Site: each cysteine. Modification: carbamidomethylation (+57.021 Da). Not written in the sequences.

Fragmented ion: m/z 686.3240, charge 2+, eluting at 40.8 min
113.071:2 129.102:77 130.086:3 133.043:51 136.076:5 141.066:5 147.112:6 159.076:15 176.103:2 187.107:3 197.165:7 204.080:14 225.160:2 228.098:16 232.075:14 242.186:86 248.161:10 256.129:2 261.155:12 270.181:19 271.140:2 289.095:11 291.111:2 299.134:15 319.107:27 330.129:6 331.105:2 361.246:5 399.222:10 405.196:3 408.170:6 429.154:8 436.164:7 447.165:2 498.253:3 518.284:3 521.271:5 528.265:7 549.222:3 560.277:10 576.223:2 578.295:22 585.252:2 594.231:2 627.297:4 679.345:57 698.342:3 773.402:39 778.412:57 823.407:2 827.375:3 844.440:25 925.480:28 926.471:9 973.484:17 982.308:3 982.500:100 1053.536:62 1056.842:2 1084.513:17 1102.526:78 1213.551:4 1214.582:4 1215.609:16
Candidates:
#1 SACAGFVTGCITK 0.99
Mass error: +0.9 ppm
Explained intensity: 57%
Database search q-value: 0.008
Neutral mass: 1370.633 Da
Cleavage: one end was not made by the enzyme
Order not shown by the fragments: S1-A2
What each peak is: {"129.10": "y1-H2O", "130.09": "y1-NH3", "133.04": "imm. C(cam)", "141.07": "b2-H2O", "147.11": "y1", "159.08": "b2", "204.08": "int. AC-CO", "232.08": "int. AC", "248.16": "y2", "289.10": "int. CAG", "291.11": "a3", "319.11": "b3", "361.25": "y3", "429.15": "b5-H2O", "436.16": "int. CAGF", "447.17": "b5", "521.27": "y4", "576.22": "b6-H2O", "578.30": "y5", "594.23": "b6", "679.35": "y6", "778.41": "y7", "925.48": "y8", "982.50": "y9", "1053.54": "y10"}

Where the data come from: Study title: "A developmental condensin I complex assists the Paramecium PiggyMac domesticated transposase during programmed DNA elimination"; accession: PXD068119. Species: Paramecium tetraurelia. Proteins were subjected to digestion with trypsin. The instrument was timsTOF Pro 2.